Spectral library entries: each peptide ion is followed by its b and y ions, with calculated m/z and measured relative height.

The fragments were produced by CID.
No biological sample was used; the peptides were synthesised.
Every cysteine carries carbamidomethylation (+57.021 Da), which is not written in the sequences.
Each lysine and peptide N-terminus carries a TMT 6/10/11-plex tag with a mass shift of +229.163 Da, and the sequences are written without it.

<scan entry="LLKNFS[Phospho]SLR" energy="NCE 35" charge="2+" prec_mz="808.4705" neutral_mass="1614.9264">
<peak_mz>288.203 343.254 345.155 375.235 402.176 456.338 464.323 537.857 542.233 580.805 621.357 637.347 664.873 689.302 721.415 813.596 927.639 1074.708 1160.603 1241.706 1273.687 1328.738 1441.822</peak_mz>
<int>0.200 0.510 0.100 1.000 0.110 0.580 0.280 0.100 0.270 0.150 0.350 0.190 0.070 0.590 0.230 0.450 0.520 0.390 0.270 0.110 0.170 0.070 0.440</int>
<annotation>"y2" "b1" "y5++" "y3" "y6++" "b2" "b4++" "b5++" "y4" "y7++" "b6++" "y8++" "b7++" "y5" "b8++" "b3" "b4" "b5" "y7" "b6" "y8" "b7" "b8"</annotation>
</scan>

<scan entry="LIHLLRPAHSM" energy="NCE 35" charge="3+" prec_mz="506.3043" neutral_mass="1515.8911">
<peak_mz>237.090 297.202 343.254 353.744 374.149 406.216 410.286 445.186 456.338 462.758 488.337 531.287 536.863 542.239 572.382 587.829 593.397 640.911 684.427 698.340 811.424 924.508</peak_mz>
<int>0.120 0.100 0.020 0.050 0.010 0.010 0.040 0.010 1.000 0.360 0.280 0.020 0.020 0.030 0.160 0.010 0.110 0.940 0.190 0.020 0.040 0.010</int>
<annotation>"y2" "b3++" "b1" "b4++" "y3" "y7++" "b5++" "y4" "b2" "y8++" "b6++" "y9++" "b7++" "y5" "b8++" "y10++" "b3" "b9++" "b10++" "y6" "y7" "y8"</annotation>
</scan>

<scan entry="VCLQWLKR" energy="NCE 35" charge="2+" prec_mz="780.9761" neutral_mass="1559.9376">
<peak_mz>329.239 480.303 489.269 532.377 536.845 602.353 616.860 645.461 693.920 730.412 831.540 916.491 959.599 1029.575 1072.683 1232.714 1386.833</peak_mz>
<int>0.411 0.018 0.393 0.232 0.054 0.214 0.339 0.196 1.000 0.589 0.411 0.286 0.286 0.232 0.286 0.911 0.643</int>
<annotation>"b1" "y5++" "b2" "y2" "y6++" "b3" "y7++" "y3" "b7++" "b4" "y4" "b5" "y5" "b6" "y6" "y7" "b7"</annotation>
</scan>

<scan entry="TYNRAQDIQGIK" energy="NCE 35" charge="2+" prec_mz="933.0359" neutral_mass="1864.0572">
<peak_mz>331.218 376.276 489.360 546.381 596.320 608.324 674.440 688.860 745.402 764.425 787.524 902.551 963.521 1030.609 1078.548 1101.646 1191.632 1257.748 1319.691 1489.796 1534.854</peak_mz>
<int>0.020 0.270 0.030 0.140 0.020 0.030 0.140 0.020 0.050 0.080 1.000 0.320 0.050 0.030 0.960 0.030 0.140 0.030 0.160 0.210 0.060</int>
<annotation>"b1" "y1" "y2" "y3" "b8++" "b3" "y4" "b10++" "b11++" "b4" "y5" "y6" "b6" "y7" "b7" "y8" "b8" "y9" "b9" "b11" "y11"</annotation>
</scan>

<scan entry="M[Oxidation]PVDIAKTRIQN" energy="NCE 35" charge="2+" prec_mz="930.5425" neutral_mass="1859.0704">
<peak_mz>586.869 688.354 742.443 864.516 872.475 1172.731 1483.879</peak_mz>
<int>0.333 0.500 0.500 1.000 0.167 1.000 0.333</int>
<annotation>"y8++" "b4" "y11++" "b11++" "b6" "y8" "y11"</annotation>
</scan>

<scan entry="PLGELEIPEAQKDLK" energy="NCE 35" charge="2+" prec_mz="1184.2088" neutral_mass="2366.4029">
<peak_mz>376.276 440.307 489.360 497.328 604.387 626.371 693.922 739.455 750.464 814.985 868.498 871.527 882.519 940.032 961.645 964.559 981.582 996.575 1078.635 1089.703 1160.740 1207.677 1278.714 1289.783 1386.836 1406.773 1499.920 1628.962 1742.046 1764.031 1871.089 1879.058 1928.110 1992.142</peak_mz>
<int>0.020 0.030 0.150 0.030 0.030 0.140 0.030 0.110 0.020 0.010 0.620 0.040 0.030 0.260 0.060 0.030 0.570 0.060 0.020 0.040 0.140 0.060 0.030 0.020 1.000 0.030 0.220 0.100 0.100 0.020 0.010 0.230 0.070 0.040</int>
<annotation>"y1" "b2" "y2" "b3" "y3" "b4" "y8++" "b5" "y9++" "y10++" "b6" "y11++" "b12++" "b13++" "y4" "y13++" "b7" "b14++" "b8" "y5" "y6" "b9" "b10" "y7" "y8" "b11" "y9" "y10" "y11" "b12" "y12" "b13" "y13" "b14"</annotation>
</scan>

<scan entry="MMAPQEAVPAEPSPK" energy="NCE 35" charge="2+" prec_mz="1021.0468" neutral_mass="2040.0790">
<peak_mz>361.211 376.276 473.328 492.251 560.361 563.288 657.413 660.341 739.906 786.456 788.400 840.945 857.493 917.442 954.546 988.479 1053.614 1087.548 1124.651 1253.694 1255.638 1381.752 1384.680 1478.805 1481.733 1549.842 1568.765 1665.818 1680.883</peak_mz>
<int>0.080 0.110 0.250 0.140 0.020 0.260 0.450 0.050 0.020 0.070 0.010 0.010 0.050 0.120 0.970 1.000 0.090 0.820 0.100 0.020 0.040 0.020 0.300 0.200 0.010 0.060 0.060 0.020 0.020</int>
<annotation>"b1" "y1" "y2" "b2" "y3" "b3" "y4" "b4" "y12++" "y5" "b5" "y14++" "y6" "b6" "y7" "b7" "y8" "b8" "y9" "y10" "b10" "y11" "b11" "y12" "b12" "y13" "b13" "b14" "y14"</annotation>
</scan>

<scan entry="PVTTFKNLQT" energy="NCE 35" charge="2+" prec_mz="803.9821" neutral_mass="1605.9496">
<peak_mz>248.124 426.291 527.339 566.860 623.882 628.387 680.424 744.453 775.455 832.509 979.577 1080.625 1132.713 1181.673 1246.756 1280.741 1359.840</peak_mz>
<int>0.010 0.110 0.070 0.110 0.370 0.060 0.460 1.000 0.080 0.070 0.080 0.120 0.020 0.150 0.020 0.020 0.040</int>
<annotation>"y2" "b2" "b3" "b6++" "b7++" "b4" "b8++" "b9++" "b5" "y5" "y6" "y7" "b6" "y8" "b7" "y9" "b8"</annotation>
</scan>